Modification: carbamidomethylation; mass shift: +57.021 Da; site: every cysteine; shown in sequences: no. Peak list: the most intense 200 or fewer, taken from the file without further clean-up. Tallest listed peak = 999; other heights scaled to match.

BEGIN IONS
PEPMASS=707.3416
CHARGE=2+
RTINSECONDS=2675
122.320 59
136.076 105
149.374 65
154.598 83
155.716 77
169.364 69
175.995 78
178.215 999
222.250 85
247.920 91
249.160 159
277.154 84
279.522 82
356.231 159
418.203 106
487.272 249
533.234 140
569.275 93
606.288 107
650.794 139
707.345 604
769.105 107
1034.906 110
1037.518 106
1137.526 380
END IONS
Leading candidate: IYTFNK[GG]DQDR
Conf.: 0.90
Also possible: none in contention
Modifications: a diglycine remnant of ubiquitin on K6; Formula: C61H92N18O21; Calculated monoisotopic mass: 1412.6684 Da; Error: +0.1 ppm; Matched intensity: 42%; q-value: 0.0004; Taxon: Homo sapiens
Peak assignments: 136.076: Imm-Y | 249.160: a2 | 277.154: b2 | 418.203: y3 | 533.234: y4 | 569.275: y8 2+ | 650.794: y9 2+ | 707.345: precursor 2+ | 1137.526: y8

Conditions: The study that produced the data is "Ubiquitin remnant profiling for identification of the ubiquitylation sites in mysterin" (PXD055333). The sample under study is from Homo sapiens. Experimental condition: strain: HEK293T; material: cells; genotype: mysterin RING finger mutant (H4014N) overexpression; extract: K-ε-GG ubiquitin remnant peptide enrichment. Peptides were produced with trypsin as the protease. Mass spectrometer Orbitrap Fusion Lumos, fragmentation HCD.